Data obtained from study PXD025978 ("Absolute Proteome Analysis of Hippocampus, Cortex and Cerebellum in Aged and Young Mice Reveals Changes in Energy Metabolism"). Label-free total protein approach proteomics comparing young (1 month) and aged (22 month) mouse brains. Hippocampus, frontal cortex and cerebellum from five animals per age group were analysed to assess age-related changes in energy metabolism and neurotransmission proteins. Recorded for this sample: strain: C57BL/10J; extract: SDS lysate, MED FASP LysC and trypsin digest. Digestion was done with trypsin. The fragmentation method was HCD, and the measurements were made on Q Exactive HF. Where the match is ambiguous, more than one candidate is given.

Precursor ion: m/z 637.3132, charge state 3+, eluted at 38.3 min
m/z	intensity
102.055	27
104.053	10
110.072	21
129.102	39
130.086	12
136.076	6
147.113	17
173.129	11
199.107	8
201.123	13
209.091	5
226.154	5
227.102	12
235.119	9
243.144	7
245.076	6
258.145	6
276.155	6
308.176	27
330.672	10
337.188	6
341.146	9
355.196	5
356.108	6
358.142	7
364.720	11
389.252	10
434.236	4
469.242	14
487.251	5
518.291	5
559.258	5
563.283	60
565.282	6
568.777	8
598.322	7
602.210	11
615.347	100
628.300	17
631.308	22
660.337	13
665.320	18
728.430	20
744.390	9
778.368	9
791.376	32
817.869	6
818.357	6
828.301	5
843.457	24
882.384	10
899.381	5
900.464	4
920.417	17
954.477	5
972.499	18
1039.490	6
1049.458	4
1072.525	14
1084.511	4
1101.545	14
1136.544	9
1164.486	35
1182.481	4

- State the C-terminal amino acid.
  Lysine, i.e. K.

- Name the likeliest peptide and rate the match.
  1) EPKPEPMEEDLPENKK	0.99

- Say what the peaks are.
  a1 102.06
M immonium 104.05
y1-18 129.10
y1-17 130.09
y1 147.11
a2 199.11
b2-18 209.09
internal-PK 226.15
b2 227.10
internal-NK 243.14
internal-ED 245.08
y5^2 308.18
b6-18^2 330.67
b3-18 337.19
internal-PEN 341.15
b3 355.20
internal-EPM 358.14
y6^2 364.72
y3 389.25
b4-18 434.24
internal-PENK 469.24
y4 518.29
b5-18 563.28
y5-17 598.32
internal-PMEED 602.21
y5 615.35
precursor-18^3 631.31
b6-18 660.34
y11^2 665.32
y6 728.43
y13^2 778.37
b7-18 791.38
b14^2 818.36
y7 843.46
b8-18 920.42
y8 972.50
b9-18 1049.46
y9-17 1084.51
y9 1101.55
b10-18 1164.49

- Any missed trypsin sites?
  Cleavage did not occur after K15; the total is 1.

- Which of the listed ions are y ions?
  y1, y3, y4, y5, y6, y7, y8, y9, y11 and y13.

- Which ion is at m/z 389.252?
  Assignment for m/z 389.252: y3, i.e. the last 3 residues (NKK), charge 1+.